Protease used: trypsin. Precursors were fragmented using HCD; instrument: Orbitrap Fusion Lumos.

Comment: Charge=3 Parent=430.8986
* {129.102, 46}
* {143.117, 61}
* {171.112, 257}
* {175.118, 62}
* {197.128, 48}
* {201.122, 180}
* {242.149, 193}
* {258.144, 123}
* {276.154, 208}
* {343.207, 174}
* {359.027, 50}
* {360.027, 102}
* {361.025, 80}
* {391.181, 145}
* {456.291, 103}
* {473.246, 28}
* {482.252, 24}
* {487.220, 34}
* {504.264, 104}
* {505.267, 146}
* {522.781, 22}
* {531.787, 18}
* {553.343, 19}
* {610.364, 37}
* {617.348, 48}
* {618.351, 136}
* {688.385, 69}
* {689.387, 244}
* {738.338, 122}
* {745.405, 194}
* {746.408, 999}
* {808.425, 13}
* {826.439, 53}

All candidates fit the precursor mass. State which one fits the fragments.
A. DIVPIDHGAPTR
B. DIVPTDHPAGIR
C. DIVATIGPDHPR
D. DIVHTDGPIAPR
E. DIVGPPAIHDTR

D

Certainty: 99%
Interpreted peaks: 175.118 y1 | 343.207 y3 | 456.291 y4 | 553.343 y5 | 610.364 y6 | 826.439 y8 | 482.252 y9 2+ | 531.787 y10 2+ | 738.338 b7 | 808.425 y8-H2O | 473.246 y9-H2O 2+ | 522.781 y10-H2O 2+ | 201.122 a2